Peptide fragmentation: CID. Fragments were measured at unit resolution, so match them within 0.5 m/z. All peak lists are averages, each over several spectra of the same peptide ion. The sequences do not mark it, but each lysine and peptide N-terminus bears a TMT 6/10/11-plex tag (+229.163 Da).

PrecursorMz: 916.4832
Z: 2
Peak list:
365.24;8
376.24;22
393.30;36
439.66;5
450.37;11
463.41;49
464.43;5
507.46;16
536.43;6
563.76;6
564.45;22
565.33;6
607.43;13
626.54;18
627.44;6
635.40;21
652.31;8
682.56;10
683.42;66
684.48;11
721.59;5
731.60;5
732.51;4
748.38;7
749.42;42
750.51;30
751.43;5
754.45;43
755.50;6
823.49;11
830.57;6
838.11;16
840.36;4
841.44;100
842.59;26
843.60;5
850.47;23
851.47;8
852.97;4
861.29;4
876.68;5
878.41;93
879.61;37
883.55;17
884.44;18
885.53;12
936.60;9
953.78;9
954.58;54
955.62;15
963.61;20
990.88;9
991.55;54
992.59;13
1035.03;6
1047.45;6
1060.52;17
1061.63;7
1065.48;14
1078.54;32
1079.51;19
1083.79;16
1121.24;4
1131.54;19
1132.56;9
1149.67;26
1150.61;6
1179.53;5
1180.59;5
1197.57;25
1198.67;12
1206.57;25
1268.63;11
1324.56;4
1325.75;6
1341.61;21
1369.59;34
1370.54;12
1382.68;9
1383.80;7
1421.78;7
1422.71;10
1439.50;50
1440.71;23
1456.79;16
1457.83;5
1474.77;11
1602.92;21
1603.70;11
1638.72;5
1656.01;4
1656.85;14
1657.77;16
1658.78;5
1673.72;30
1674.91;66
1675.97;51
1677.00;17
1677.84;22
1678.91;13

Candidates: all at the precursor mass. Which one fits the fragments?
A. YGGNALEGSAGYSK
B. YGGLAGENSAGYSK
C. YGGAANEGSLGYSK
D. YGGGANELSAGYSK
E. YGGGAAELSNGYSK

YGGGANELSAGYSK, option D.

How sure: 99%
Peak identities: a1 365.24, y1 376.24, b1 393.30, b2 450.37, y2 463.41, y2 13C 464.43, a4 536.43, b4 564.45, b4 13C 565.33, a5 607.43, b5 635.40, y4 683.42, y4 13C 684.48, b6 749.42, y5 754.45, y5 13C 755.50, y6-H2O 823.49, y6 841.44, y6 13C 842.59, a7 850.47, b7 878.41, b7 13C 879.61, y7 954.58, y7 13C 955.62, b8 991.55, b8 13C 992.59, b9-H2O 1060.52, b9 1078.54, b9 13C 1079.51, b10-H2O 1131.54, b10 1149.67, b10 13C 1150.61, y9 1197.57, y9 13C 1198.67, b11 1206.57, y10 1268.63, y11 1325.75, b12 1369.59, b12 13C 1370.54, y12 1382.68, y12 13C 1383.80, y13-H2O 1421.78, y13-NH3 1422.71, b13 1456.79, b13 13C 1457.83